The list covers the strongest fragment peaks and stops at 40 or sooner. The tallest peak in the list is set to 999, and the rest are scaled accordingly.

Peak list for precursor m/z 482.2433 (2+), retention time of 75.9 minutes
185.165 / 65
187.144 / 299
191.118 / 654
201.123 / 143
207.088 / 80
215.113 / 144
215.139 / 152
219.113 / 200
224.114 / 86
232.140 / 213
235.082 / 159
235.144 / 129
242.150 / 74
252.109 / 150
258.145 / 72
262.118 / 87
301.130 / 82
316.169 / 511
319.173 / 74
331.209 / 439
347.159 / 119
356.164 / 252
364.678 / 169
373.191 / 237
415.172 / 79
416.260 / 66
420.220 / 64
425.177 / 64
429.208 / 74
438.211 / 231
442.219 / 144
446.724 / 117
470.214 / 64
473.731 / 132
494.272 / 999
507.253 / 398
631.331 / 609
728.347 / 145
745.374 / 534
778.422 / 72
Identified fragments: a2 191.12 | y2-NH3 215.11 | b2 219.11 | int NH-CO 224.11 | y2 232.14 | int NH 252.11 | int FN 262.12 | int HY 301.13 | y5²⁺ 316.17 | y3 331.21 | y6-NH3²⁺ 364.68 | y6²⁺ 373.19 | int NHY 415.17 | y7-NH3²⁺ 438.21 | a4 442.22 | y7²⁺ 446.72 | b4 470.21 | p-NH3²⁺ 473.73 | y4 494.27 | y5 631.33 | y6-NH3 728.35 | y6 745.37
Candidate: AFNHYVGR
Confidence: 99%
Modified residues: none; Elemental formula: C44H62N14O11; Calculated mass: 962.4722 Da; Error: -0.2 ppm; Matched intensity: 72%; Bonds covered: 6 of 7; From protein: SbsA Ig-like domain-containing protein (CT2013, Q8KAY5); Residues: 60-67; Taxon: Chlorobaculum tepidum; Precursor neutral mass: 962.472 Da

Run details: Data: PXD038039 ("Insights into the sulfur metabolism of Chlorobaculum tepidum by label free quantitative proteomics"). Sample: Chlorobaculum tepidum TLS. Sample details: material: whole cell lysate; time: 40 hours post incubation. The proteins had been digested by trypsin. Fragmentation technique: HCD.